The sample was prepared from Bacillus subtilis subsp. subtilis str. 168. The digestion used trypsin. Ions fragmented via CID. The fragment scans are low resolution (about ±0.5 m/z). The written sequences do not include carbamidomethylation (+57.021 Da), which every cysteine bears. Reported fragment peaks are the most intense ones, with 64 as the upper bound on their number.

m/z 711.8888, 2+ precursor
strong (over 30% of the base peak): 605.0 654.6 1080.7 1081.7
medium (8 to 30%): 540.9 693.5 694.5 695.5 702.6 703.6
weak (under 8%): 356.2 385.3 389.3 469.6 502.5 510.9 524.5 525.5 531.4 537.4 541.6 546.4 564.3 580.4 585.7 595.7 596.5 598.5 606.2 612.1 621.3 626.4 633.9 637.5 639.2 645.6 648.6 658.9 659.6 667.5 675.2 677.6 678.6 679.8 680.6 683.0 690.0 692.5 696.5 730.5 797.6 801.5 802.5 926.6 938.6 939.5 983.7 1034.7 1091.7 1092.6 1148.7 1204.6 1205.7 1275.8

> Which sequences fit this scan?
1. DVKPGETGHLLTR (confidence 0.99)

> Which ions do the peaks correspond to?
389.3 (y3); 502.5 (y4); 797.6 (y7); 926.6 (y8); 983.7 (y9); 1080.7 (y10); 540.9 (y10++); 605.0 (y11++); 654.6 (y12++); 626.4 (b6); 1034.7 (b10); 678.6 (y6-H2O); 702.6 (p-H2O++); 1081.7 (y10 iso1)

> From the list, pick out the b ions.
b6 and b10.

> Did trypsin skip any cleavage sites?
Zero missed sites.

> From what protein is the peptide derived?
2,3-dihydroxybenzoate-AMP ligase (dhbE, P40871), residues 372 to 384.

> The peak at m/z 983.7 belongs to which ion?
Assignment for m/z 983.7: y9, i.e. the last 9 residues (GETGHLLTR), charge 1+.